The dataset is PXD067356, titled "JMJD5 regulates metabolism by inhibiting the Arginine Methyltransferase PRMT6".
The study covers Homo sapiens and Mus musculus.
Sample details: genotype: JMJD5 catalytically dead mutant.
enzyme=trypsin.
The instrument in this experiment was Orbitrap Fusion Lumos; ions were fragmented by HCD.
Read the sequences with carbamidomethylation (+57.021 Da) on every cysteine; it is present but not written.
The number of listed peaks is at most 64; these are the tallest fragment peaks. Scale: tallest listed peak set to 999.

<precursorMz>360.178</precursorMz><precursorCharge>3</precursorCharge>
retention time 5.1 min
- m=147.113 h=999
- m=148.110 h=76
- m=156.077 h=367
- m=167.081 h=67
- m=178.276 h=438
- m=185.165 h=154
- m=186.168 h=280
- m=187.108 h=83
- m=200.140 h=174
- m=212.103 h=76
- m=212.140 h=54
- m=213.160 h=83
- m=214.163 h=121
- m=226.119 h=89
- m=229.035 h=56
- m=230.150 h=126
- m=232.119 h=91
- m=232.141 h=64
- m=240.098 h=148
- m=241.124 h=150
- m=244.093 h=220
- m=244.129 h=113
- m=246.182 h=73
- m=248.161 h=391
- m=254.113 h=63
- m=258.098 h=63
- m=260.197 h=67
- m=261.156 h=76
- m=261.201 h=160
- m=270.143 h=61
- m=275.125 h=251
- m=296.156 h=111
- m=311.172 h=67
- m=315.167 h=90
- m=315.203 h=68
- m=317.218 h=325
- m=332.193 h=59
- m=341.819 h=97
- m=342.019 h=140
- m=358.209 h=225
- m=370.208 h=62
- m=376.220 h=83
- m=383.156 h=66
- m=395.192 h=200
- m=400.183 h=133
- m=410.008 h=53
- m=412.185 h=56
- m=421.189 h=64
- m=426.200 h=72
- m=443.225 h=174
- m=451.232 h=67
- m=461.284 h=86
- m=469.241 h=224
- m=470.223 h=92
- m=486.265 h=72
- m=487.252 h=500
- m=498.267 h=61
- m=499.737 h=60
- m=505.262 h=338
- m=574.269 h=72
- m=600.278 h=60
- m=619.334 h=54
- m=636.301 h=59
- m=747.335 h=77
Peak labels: 147.113 (y1), 248.161 (y2), 376.220 (y3), 505.262 (y4), 636.301 (y5), 200.140 (b2), 315.167 (b3), 443.225 (b4), 574.269 (b5), 230.150 (y2-H2O), 358.209 (y3-H2O), 487.252 (y4-H2O), 244.129 (y4-H2O^2), 747.335 (y6-NH3), 426.200 (b4-NH3)
Best candidate: AKDQMEQTK
Assignment confidence: very high, 99%
Mods: none
Molecular formula: C43H75N13O17S
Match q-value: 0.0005
Protein match: Disks large-associated protein 5 (DLGAP5, Q15398)
Location: 157-165
Organism: Homo sapiens
Order not fixed by the main ion series: A1-K2